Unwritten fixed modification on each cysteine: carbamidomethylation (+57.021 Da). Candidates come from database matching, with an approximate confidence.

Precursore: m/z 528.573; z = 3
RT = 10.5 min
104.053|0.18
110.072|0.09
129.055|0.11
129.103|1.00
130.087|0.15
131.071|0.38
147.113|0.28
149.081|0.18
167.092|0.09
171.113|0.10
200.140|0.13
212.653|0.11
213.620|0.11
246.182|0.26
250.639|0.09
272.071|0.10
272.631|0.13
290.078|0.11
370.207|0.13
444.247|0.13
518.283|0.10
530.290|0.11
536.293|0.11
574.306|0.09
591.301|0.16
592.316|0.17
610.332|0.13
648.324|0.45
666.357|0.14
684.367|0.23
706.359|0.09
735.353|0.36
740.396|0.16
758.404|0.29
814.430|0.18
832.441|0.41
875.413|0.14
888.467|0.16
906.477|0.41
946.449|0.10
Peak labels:
147.113: y1+ +K
246.182: y2+ +V
591.301: y5+ +SEE
648.324: y6+ +G
735.353: y7+ +S
200.140: b2+ +AK
129.103: y1-H2O+
130.087: y1-NH3+
875.413: y9-H2O+
946.449: y10-H2O+
104.053: M immonium
Possible sequences:
- AKECMAGTSGSEEVK (confidence 90%)
Elemental formula: C62H106N18O26S2; Share of listed intensity explained: 41%; Protein match: Kinectin (KTN1, Q86UP2); Protein positions: 1102-1116; Taxon: Homo sapiens; Measured neutral mass: 1582.697 Da; Residues whose order the peaks leave open: A1-K2, E3-T8, S11-E13

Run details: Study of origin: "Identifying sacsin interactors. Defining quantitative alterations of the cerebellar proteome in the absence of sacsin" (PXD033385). Species listed for the study: Homo sapiens and Mus musculus. The sample: strain: SH-SY5Y; material: SH-SY5Y cells differentiated into neurons; genotype: SACS knockout; treatment: anti-sacsin immunoprecipitation; extract: sacsin immunoprecipitation eluate; method: Q Exactive HF. Peptides were produced with trypsin as the protease. Frag. method: HCD.